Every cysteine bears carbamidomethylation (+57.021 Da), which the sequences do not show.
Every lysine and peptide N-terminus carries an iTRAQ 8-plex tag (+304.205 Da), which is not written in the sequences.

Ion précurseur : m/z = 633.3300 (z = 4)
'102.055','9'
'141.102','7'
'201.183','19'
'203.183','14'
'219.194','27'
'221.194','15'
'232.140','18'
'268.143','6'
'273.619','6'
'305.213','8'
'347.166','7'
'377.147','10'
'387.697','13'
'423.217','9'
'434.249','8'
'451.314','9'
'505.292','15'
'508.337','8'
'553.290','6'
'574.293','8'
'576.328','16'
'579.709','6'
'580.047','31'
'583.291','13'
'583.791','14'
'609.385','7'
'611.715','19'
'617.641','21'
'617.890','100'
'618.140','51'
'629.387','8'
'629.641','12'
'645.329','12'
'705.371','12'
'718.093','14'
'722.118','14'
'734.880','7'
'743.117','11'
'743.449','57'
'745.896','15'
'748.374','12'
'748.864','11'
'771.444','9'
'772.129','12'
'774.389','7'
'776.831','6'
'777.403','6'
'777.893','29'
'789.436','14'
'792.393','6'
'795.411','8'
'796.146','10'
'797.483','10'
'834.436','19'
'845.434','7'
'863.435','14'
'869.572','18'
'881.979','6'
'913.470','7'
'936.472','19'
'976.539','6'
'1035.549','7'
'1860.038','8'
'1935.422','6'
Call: EAAESAISKM(ox)DQAQVDGR (very high)
Modified residues: oxidation on M10; Theoretical neutral mass: 2529.2954 Da; Share of listed intensity explained: 22%; Bonds covered: 9 of 17; Neutral mass: 2529.291 Da; Residues the ladder does not order: E1-A2, S5-A6, S8-Q12, Q14-V15, G17-R18
Labelled peaks:
'102.055','9' Imm-E
'141.102','7' ?
'201.183','19' ?
'203.183','14' ?
'219.194','27' ?
'221.194','15' ?
'232.140','18' y2
'268.143','6' ?
'273.619','6' ?
'305.213','8' intact tag
'347.166','7' y3
'377.147','10' ?
'387.697','13' ?
'423.217','9' ?
'434.249','8' ?
'451.314','9' ?
'505.292','15' b2
'508.337','8' ?
'553.290','6' ?
'574.293','8' y5
'576.328','16' b3
'579.709','6' ?
'580.047','31' ?
'583.291','13' ?
'583.791','14' ?
'609.385','7' ?
'611.715','19' ?
'617.641','21' ?
'617.890','100' ?
'618.140','51' ?
'629.387','8' ?
'629.641','12' ?
'645.329','12' y6
'705.371','12' b4
'718.093','14' ?
'722.118','14' ?
'734.880','7' ?
'743.117','11' ?
'743.449','57' ?
'745.896','15' y11-CH4SO^2
'748.374','12' ?
'748.864','11' ?
'771.444','9' ?
'772.129','12' ?
'774.389','7' b5-H2O
'776.831','6' ?
'777.403','6' ?
'777.893','29' y11^2
'789.436','14' ?
'792.393','6' ?
'795.411','8' ?
'796.146','10' ?
'797.483','10' ?
'834.436','19' y12^2
'845.434','7' b6-H2O
'863.435','14' b6
'869.572','18' ?
'881.979','6' ?
'913.470','7' y14^2
'936.472','19' ?
'976.539','6' ?
'1035.549','7' ?
'1860.038','8' ?
'1935.422','6' ?

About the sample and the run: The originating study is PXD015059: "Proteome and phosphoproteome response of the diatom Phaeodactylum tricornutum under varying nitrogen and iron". The analysed material came from Phaeodactylum tricornutum. Sample details: material: cells; fraction: fraction 3. Instrument used: LTQ Orbitrap Velos.